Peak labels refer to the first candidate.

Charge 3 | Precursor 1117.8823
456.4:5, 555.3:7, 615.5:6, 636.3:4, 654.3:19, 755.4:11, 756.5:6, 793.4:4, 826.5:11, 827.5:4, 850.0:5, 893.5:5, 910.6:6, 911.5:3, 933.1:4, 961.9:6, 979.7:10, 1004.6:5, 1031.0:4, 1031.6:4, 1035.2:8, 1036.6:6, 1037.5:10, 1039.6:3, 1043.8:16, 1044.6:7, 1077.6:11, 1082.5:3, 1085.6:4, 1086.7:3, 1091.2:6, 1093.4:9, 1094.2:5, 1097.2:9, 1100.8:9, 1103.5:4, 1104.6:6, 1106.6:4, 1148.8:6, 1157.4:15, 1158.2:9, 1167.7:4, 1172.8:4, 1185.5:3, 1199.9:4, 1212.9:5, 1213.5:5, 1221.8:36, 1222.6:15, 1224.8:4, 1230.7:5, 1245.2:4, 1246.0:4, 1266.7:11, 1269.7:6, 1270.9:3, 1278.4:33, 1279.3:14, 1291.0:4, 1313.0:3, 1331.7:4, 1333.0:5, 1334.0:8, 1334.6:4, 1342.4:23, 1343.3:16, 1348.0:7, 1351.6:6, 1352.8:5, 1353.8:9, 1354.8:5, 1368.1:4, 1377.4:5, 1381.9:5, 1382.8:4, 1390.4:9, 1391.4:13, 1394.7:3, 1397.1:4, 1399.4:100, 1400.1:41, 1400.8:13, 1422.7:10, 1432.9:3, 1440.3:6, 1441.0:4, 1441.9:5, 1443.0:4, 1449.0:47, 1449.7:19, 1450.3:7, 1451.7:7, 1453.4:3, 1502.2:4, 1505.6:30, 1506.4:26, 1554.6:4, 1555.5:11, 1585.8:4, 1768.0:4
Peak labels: 654.3 = y(6); 755.4 = y(7); 826.5 = y(8); 1085.6 = y(10); 1585.8 = y(15); 793.4 = y(15)^2; 850.0 = y(16)^2; 979.7 = y(18)^2; 1043.8 = y(19)^2; 1093.4 = y(20)^2; 1157.4 = y(21)^2; 1221.8 = y(22)^2; 1278.4 = y(23)^2; 1342.4 = y(24)^2; 1399.4 = y(25)^2; 1449.0 = y(26)^2; 1505.6 = y(27)^2; 456.4 = b(4); 555.3 = b(5); 910.6 = b(8); 1039.6 = b(9); 1167.7 = b(10); 1266.7 = b(11); 1394.7 = b(12); 636.3 = y(6)-H2O; 1390.4 = y(25)-H2O^2; 893.5 = b(8)-NH3; 756.5 = y(7) isotope; 827.5 = y(8) isotope; 911.5 = b(8) isotope
Match: DQVLVNQLEQVQC[Carbamidomethyl]VLQDIGSC[Carbamidomethyl]VATPHSSAR
Estimated probability: 99%
PTMs: carbamidomethylation on C13 and carbamidomethylation on C21
Precursor error: -2.9 ppm
Explained intensity: 48%
Cleavages seen: 16 of 29
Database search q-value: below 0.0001
Protein: Corrinoid adenosyltransferase MMAB (A0A8W8K0X1)
Protein positions: 445-474
Order not fixed by the main ion series: D1-V3, C13-V14, Q16-S20, C21-V22, P25-R30

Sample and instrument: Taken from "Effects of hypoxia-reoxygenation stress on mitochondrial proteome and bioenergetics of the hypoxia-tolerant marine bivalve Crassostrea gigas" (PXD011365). The sample originates from Magallana gigas. Sample details: material: gill mitochondria; extract: phosphoprotein-enriched mitochondrial proteins. The sample was digested using trypsin. Fragments were measured at unit resolution, so match them within 0.5 m/z.